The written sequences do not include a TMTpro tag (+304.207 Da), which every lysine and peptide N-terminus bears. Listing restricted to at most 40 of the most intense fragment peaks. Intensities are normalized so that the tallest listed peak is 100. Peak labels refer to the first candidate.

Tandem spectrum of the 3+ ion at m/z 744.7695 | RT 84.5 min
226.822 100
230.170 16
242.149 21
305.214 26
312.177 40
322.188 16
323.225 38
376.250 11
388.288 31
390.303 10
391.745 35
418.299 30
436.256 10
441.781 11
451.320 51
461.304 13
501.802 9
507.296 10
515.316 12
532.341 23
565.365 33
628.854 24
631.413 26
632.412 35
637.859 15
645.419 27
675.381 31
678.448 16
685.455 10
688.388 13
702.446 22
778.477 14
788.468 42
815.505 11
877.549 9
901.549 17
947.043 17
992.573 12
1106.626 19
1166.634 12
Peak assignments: 451.320 = y1 | 565.365 = y2 | 678.448 = y3 | 815.505 = y4 | 515.316 = y6^2 | 418.299 = b1 | 532.341 = b3 | 631.413 = b4 | 778.477 = b5 | 877.549 = b6 | 992.573 = b7 | 1106.626 = b8 | 390.303 = a1 | 305.214 = tag ion
Peptide: IGGVFVDNPLTHLNK
Conf.: 0.99
Elemental formula: C90[13C]14H168N22[15N]4O27; Calculated mass: 2231.2923 Da; Share of listed intensity explained: 32%; Bond coverage: 12 of 14; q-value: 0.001; From protein: Cholesterol oxidase (choA, Q6MPV4); Position in protein: 470-484; Precursor neutral mass: 2231.287 Da; Residues the ladder does not order: L10-T11

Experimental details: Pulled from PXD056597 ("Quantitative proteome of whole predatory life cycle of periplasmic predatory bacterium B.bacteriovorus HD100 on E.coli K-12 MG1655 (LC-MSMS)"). Sample species: Bdellovibrio bacteriovorus HD100. enzyme=trypsin. The instrument used was Orbitrap Fusion Lumos.